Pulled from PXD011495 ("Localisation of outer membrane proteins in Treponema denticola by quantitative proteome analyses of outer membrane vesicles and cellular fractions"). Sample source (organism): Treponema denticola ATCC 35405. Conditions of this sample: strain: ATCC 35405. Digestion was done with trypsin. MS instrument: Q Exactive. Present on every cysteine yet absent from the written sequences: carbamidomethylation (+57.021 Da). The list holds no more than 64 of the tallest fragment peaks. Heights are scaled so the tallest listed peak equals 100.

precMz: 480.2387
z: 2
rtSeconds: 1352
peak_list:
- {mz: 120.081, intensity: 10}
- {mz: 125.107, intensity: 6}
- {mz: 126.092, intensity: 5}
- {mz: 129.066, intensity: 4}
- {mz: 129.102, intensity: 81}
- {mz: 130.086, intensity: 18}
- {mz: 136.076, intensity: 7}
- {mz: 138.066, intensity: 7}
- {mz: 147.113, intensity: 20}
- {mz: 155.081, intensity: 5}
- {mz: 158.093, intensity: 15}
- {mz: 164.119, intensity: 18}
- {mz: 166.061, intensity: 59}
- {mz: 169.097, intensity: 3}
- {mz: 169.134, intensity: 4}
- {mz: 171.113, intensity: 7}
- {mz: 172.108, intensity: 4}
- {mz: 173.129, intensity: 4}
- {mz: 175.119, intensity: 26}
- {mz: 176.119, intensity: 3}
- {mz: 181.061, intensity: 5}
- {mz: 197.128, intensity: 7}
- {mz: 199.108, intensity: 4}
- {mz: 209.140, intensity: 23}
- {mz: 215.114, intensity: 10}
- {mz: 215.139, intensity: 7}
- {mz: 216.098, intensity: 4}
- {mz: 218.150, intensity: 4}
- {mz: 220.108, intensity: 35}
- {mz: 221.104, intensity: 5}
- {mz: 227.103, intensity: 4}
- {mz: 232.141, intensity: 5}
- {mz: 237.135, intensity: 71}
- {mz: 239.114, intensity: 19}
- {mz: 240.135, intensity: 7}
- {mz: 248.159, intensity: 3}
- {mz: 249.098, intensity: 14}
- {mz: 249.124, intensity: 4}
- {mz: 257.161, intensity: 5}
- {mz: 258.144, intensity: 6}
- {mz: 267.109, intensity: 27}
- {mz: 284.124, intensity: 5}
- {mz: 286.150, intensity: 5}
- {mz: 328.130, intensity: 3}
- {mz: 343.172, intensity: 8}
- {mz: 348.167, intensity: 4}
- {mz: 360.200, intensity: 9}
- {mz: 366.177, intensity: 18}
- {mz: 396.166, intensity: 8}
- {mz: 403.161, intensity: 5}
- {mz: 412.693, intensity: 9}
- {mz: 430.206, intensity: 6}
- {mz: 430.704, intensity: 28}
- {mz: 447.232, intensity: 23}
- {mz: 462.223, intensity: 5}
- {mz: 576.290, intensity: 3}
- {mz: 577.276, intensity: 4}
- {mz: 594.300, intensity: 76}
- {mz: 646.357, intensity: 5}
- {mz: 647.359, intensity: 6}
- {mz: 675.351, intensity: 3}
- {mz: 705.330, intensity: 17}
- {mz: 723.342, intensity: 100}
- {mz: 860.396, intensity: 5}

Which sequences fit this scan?
VHEFSGAGR
Reliability: 0.99

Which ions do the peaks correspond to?
F immonium 120.081, internal GA 129.066, y1-NH3 158.093, y1 175.119, a2 209.140, y2-NH3 215.114, internal SGA 216.098, y2 232.141, b2 237.135, internal HE-CO 239.114, internal HE-H2O 249.098, internal HE 267.109, y3-NH3 286.150, y4-NH3 343.172, b3-H2O 348.167, y4 360.200, b3 366.177, y5-NH3 430.206, y8++ 430.704, y5 447.232, y6-H2O 576.290, y6-NH3 577.276, y6 594.300, y7-H2O 705.330, y7 723.342, y8 860.396

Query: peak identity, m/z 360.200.
m/z 360.200 = y4; the last 4 residues (GAGR), charge 1+.

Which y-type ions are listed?
y1, y2, y4, y5, y6, y7 and y8.

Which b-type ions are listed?
b2 and b3.